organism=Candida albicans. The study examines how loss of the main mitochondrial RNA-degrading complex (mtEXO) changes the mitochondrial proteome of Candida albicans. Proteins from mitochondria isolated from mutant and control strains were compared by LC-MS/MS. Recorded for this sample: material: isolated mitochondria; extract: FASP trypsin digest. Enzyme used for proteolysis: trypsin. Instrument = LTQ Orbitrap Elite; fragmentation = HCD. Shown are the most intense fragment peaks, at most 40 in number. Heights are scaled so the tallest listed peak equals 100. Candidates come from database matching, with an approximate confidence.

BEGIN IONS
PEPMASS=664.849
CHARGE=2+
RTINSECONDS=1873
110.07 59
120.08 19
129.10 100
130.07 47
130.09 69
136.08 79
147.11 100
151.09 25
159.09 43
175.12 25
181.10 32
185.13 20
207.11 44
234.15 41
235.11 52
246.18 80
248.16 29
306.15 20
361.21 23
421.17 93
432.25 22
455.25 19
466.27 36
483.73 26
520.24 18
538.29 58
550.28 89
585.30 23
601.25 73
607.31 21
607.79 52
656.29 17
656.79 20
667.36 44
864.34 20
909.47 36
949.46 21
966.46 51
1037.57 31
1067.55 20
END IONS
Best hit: YQHRPINWSK
How sure: 99%
Modified residues: none
Theoretical neutral mass: 1327.6786 Da
Intensity explained: 35%
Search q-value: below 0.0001
Organism: Candida albicans
Residues the ladder does not order: Y1-Q2, H3-R4, P5-N7
Explained peaks:
y1 147.11
y1-H2O 129.10
immonium Y 136.08
y1-NH3 130.09
immonium H 110.07
immonium W 159.09
y2 234.15
b7 909.47
y8 1037.57
b4 585.30
b7++ 455.25